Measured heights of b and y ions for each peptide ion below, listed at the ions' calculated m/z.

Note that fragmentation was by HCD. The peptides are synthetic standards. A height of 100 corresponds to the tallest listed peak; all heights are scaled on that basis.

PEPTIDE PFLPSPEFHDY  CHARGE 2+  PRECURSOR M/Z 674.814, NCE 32
182.081(2) = y1|245.128(100) = b2
297.108(2) = y2|358.213(17) = b3
404.169(2) = y6++|434.167(17) = y3
496.211(5) = y8++|552.753(2) = y9++
581.235(9) = y4|710.278(2) = y5
807.331(33) = y6|894.363(10) = y7
991.416(51) = y8|1104.500(11) = y9
1251.568(2) = y10

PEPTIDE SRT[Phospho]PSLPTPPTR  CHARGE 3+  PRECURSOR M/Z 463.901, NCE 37
175.119(28) = y1|187.113(2) = y3++
213.081(2) = b3++|235.640(26) = y4++
244.140(8) = b2|276.167(4) = y2
305.123(2) = b5++|334.690(5) = y6++
373.219(41) = y3|425.154(26) = b3
470.272(100) = y4|483.274(3) = y9++
571.320(22) = y5|609.239(5) = b5
668.373(36) = y6|722.323(5) = b6

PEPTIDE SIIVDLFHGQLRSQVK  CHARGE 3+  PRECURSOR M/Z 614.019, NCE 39
147.113(45) = y1|201.123(100) = b2
246.181(12) = y2|314.207(16) = b3
413.276(7) = b4|458.272(7) = y8++
461.272(9) = y4|526.802(73) = y9++
528.303(3) = b5|600.336(34) = y10++
617.373(12) = y5|656.878(23) = y11++
714.391(33) = y12++|730.457(13) = y6
763.926(28) = y13++|788.455(3) = b7
820.468(16) = y14++|858.516(13) = y7
915.537(100) = y8|925.514(5) = b8
1052.596(58) = y9|1199.664(20) = y10
1312.748(3) = y11|1427.775(4) = y12

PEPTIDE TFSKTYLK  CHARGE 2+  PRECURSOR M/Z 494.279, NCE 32
147.113(56) = y1|249.123(29) = b2
260.197(17) = y2|326.705(1) = y5++
336.155(4) = b3|370.221(11) = y6++
423.260(14) = y3|443.755(26) = y7++
464.250(5) = b4|524.308(23) = y4
652.403(13) = y5|728.361(7) = b6
739.435(100) = y6|841.445(5) = b7
886.503(9) = y7

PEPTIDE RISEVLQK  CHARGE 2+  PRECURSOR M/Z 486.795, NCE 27
147.113(39) = y1|275.171(21) = y2
293.171(2) = b5++|349.713(10) = b6++
388.255(9) = y3|413.743(2) = b7++
486.267(31) = b4|585.336(63) = b5
698.420(100) = b6|703.398(2) = y6
816.483(3) = y7|826.478(70) = b7

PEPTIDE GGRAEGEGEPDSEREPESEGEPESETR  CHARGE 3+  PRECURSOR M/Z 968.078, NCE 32
276.167(50) = y2|471.231(12) = b5
492.241(25) = y4|714.317(12) = b8
718.337(38) = y6|778.832(25) = b15++
816.361(25) = y14++|843.359(38) = b9
891.880(12) = b17++|904.401(25) = y8
924.398(100) = y16++|999.917(12) = b19++
1030.438(50) = y18++|1055.439(50) = b11
1092.949(50) = b21++|1120.475(12) = y10
1123.470(25) = y20++|1205.997(12) = b23++
1216.502(25) = y22++|1314.034(25) = b25++
1346.571(25) = y12

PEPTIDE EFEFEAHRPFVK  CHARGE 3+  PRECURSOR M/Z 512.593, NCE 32
147.113(22) = y1|246.181(9) = y2
277.118(23) = b2|323.705(4) = y5++
392.235(21) = y6++|393.250(3) = y3
406.161(4) = b3|427.753(44) = y7++
490.302(19) = y4|492.275(45) = y8++
565.809(100) = y9++|630.330(66) = y10++
646.404(14) = y5|695.333(2) = b11++
703.864(9) = y11++|783.462(14) = y6
854.500(13) = y7|983.542(7) = y8

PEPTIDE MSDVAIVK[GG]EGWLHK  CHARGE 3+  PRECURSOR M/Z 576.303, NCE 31
147.113(24) = y1|219.080(42) = b2
284.172(39) = y2|334.107(48) = b3
385.203(2) = y6++|397.256(23) = y3
433.175(9) = b4|504.212(11) = b5
506.272(27) = y7++|555.806(57) = y8++
583.335(15) = y4|612.348(55) = y9++
617.296(6) = b6|640.357(58) = y5
647.867(83) = y10++|697.401(31) = y11++
716.365(3) = b7|754.915(44) = y12++
769.399(65) = y6|798.431(100) = y13++
1011.537(82) = y7|1110.605(70) = y8
1223.690(17) = y9|1294.727(12) = y10

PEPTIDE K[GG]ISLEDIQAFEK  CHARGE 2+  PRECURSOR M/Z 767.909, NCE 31
147.113(7) = y1|276.155(6) = y2
356.229(22) = b2|423.224(9) = y3
443.261(11) = b3|494.261(17) = y4
521.282(2) = b8++|556.345(3) = b4
556.801(1) = b9++|622.320(11) = y5
685.388(3) = b5|735.404(9) = y6
800.415(4) = b6|850.430(12) = y7
913.499(4) = b7|979.473(18) = y8
1041.557(2) = b8|1092.557(16) = y9
1112.595(4) = b9|1179.589(100) = y10
1259.663(2) = b10|1292.673(10) = y11
1388.706(1) = b11